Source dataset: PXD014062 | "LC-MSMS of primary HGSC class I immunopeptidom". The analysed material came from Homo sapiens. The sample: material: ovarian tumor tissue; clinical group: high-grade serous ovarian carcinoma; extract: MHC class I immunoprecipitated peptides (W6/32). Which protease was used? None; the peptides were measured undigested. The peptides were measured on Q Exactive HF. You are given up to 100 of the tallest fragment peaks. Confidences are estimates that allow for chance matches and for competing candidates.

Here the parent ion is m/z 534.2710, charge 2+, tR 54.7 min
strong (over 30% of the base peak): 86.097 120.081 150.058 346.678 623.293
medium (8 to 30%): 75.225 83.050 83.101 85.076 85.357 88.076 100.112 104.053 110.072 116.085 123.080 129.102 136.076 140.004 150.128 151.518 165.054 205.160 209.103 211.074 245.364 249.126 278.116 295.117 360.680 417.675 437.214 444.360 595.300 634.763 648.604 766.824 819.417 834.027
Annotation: y1 = 150.058 | y2 = 249.126 | b2 = 209.103 | b4 = 437.214 | b5 = 623.293 | b6++ = 360.680 | b7 = 819.417 | a5 = 595.300 | imm(M) = 104.053 | imm(H) = 110.072
Match: HAVEWPVVM (prob. 99%)
Modifications: none
Formula: C50H74N12O12S
Calculated monoisotopic mass: 1066.5270 Da
Error: +0.4 ppm
Backbone bonds with an ion: 6 of 8
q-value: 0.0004
Neutral mass: 1066.527 Da
Residues whose order the peaks leave open: H1-A2, V3-E4